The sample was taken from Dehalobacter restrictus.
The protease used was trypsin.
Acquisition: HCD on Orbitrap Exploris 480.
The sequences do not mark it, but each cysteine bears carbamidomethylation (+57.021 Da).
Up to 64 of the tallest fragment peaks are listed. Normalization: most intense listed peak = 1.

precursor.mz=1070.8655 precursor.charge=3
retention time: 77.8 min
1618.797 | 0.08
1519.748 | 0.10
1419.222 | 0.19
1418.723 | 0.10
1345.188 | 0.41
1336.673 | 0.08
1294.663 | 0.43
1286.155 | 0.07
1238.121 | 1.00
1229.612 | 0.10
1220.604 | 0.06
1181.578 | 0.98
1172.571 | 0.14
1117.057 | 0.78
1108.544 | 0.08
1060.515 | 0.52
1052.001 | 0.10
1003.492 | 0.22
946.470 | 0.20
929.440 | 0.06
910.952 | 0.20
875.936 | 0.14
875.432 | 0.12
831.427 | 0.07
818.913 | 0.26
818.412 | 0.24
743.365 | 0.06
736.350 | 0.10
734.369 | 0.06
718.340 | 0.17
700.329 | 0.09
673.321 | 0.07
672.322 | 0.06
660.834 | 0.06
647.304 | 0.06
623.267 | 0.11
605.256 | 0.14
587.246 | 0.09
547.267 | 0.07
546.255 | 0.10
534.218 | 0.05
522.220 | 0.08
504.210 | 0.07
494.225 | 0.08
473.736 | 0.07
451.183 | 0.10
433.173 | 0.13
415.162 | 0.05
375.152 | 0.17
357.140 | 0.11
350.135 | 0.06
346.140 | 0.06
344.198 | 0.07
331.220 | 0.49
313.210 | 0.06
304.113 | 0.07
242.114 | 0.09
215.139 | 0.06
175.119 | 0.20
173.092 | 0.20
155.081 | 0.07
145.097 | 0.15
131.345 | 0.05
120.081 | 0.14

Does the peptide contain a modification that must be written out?
No, none to report.

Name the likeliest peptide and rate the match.
ATSDFTLLELNNAANPAFNLFWAGWDRR (confidence 99%)

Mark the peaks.
1238.121 y21^2+, 1181.578 y20^2+, 1117.057 y19^2+, 1060.515 y18^2+, 331.220 y2, 1294.663 y22^2+, 1345.188 y23^2+, 818.913 y13^2+ 13C, 818.412 y13^2+, 1003.492 y17^2+, 946.470 y7, 173.092 b2, 910.952 y15^2+, 175.119 y1, 1419.222 y24^2+ 13C, 718.340 b7-18, 375.152 b4, 145.097 a2, 875.936 y14^2+ 13C, 120.081 F immonium, 605.256 b6-18, 1172.571 y20-18^2+, 875.432 y14^2+, 357.140 b4-18, 623.267 b6, 1052.001 y18-17^2+, 451.183 internal TSDF, 736.350 b7, 1519.748 y26^2+, 1229.612 y21-17^2+, 1418.723 y24^2+, 242.114 b3-18, 1336.673 y23-17^2+, 494.225 a5, 1618.797 y13-17, 1108.544 y19-17^2+, 522.220 b5, 304.113 internal TSD, 831.427 b8-18, 547.267 y8^2+, 155.081 b2-18, 1286.155 y22-17^2+, 504.210 b5-18, 473.736 y7^2+, 350.135 internal SDF, 929.440 y7-17, 215.139 internal TL, 734.369 y11^2+, 743.365 y6-17, 313.210 y2-18, 660.834 y10^2+, 672.322 y5-17

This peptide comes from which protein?
Protease 1 (P15636, Achromobacter lyticus), residues 315 to 342.